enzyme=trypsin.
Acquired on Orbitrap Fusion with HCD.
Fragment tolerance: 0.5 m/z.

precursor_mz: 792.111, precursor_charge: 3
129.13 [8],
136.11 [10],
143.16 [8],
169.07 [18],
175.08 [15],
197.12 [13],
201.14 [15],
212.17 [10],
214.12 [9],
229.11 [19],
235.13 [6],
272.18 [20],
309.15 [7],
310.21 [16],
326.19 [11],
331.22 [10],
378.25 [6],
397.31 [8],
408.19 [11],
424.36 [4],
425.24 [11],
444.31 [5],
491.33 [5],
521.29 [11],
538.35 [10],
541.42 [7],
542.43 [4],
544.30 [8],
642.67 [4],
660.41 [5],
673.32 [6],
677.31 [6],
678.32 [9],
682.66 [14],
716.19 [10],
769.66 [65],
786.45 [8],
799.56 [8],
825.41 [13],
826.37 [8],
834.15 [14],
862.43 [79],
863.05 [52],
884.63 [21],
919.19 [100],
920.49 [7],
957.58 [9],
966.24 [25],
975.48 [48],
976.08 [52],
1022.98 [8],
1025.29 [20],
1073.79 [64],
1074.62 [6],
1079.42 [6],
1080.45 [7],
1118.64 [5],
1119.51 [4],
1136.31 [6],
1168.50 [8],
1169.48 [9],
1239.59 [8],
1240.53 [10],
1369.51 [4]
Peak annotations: nothing assigned
Best match: no peptide assigned
Observed mass: 2373.311 Da